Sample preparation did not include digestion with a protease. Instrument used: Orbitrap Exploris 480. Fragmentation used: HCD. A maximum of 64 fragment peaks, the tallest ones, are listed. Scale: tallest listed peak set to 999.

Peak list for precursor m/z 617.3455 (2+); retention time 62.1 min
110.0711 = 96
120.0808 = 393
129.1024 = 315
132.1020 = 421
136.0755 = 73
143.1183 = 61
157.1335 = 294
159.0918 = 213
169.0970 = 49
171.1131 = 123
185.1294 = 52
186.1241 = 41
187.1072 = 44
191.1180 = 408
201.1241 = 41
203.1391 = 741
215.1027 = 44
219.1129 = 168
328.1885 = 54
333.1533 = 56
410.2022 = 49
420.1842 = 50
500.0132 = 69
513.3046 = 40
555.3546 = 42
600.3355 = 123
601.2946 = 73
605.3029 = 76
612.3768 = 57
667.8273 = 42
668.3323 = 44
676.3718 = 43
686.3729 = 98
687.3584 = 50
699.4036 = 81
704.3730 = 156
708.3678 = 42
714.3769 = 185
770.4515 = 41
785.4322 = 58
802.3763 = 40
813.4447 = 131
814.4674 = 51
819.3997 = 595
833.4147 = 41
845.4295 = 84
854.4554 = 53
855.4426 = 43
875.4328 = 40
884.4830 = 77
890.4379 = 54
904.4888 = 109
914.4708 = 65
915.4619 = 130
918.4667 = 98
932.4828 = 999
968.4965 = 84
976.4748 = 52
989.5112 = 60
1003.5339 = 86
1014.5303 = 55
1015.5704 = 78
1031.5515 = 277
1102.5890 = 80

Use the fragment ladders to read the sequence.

The precursor ion at m/z 617.3455 carries charge 2+, so its neutral mass is 1232.676 Da.

From the C-terminus, the y series, with water plus one proton (19.018) as its origin:
y1 132.1020: +113.0842 = L/I
y2 203.1391: +71.0371 = A
y ion 1015.5704: +812.4313 = an open gap
Delta (MH+ - last y): 218.11 = a gap (could be A + F, in either order)

b series, N-terminal end first, starting from the mass of a proton (1.007):
b2 219.1129: +218.1056 = a gap (could be A + F, in either order)
b3 333.1533: +114.0404 = N
b4 420.1842: +87.0309 = S
b6 605.3029: +185.1187 = a gap (could be G + K, in either order)
b7 704.3730: +99.0701 = V
b8 819.3997: +115.0267 = D
b9 932.4828: +113.0831 = L/I
b10 1031.5515: +99.0687 = V
b11 1102.5890: +71.0375 = A
Mass difference, last b ion to MH+ minus H2O: 113.08 = L/I

From these steps alone: <gap 218.1056>NS<gap 185.1187>VDLVAL. Mass does not tell L from I, so L stands for either.

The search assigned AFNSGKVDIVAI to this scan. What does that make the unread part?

Gap 218.1056 -> AF (218.106)
Gap 185.1187 -> GK (185.116)
Its calculated mass is 1232.676 Da, and the precursor gives 1232.676.

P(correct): 99%
Ions assigned:
132.1020: y1
203.1391: y2
1015.5704: y10
219.1129: b2
333.1533: b3
420.1842: b4
605.3029: b6
704.3730: b7
819.3997: b8
410.2022: b8^2
932.4828: b9
1031.5515: b10
1102.5890: b11
185.1294: y2-H2O
802.3763: b8-NH3
914.4708: b9-H2O
915.4619: b9-NH3
1014.5303: b10-NH3
191.1180: a2
904.4888: a9
143.1183: int(VA-CO)
171.1131: int(VA)
186.1241: int(GK)
187.1072: int(VD-CO)
215.1027: int(VD)
328.1885: int(VDI)
120.0808: immonium F